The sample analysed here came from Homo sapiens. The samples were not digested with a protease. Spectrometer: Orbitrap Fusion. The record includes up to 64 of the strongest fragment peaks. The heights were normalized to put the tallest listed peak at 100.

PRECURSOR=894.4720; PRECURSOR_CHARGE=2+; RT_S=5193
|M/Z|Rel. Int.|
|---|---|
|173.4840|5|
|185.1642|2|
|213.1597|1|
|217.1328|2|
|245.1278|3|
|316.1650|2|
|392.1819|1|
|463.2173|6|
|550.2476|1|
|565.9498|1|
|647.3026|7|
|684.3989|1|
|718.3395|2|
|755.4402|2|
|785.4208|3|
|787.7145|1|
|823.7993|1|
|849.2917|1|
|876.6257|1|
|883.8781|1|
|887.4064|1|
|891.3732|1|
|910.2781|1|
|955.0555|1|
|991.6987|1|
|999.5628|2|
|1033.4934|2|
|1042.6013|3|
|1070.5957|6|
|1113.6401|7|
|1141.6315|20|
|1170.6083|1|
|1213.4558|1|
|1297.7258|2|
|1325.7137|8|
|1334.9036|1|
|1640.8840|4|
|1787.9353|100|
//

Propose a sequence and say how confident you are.
LVLSDRAPFAAPSPFAE - high, 99%

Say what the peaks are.
m/z 463.22: y4
m/z 550.25: y5
m/z 647.30: y6
m/z 718.34: y7
m/z 1033.49: y10
m/z 213.16: b2
m/z 684.40: b6
m/z 755.44: b7
m/z 999.56: b9
m/z 1070.60: b10
m/z 1141.63: b11
m/z 1325.71: b13
m/z 785.42: b15²⁺
m/z 1640.88: b16
m/z 185.16: a2
m/z 1042.60: a10
m/z 1113.64: a11
m/z 1297.73: a13
m/z 1787.94: precursor
m/z 316.17: APF internal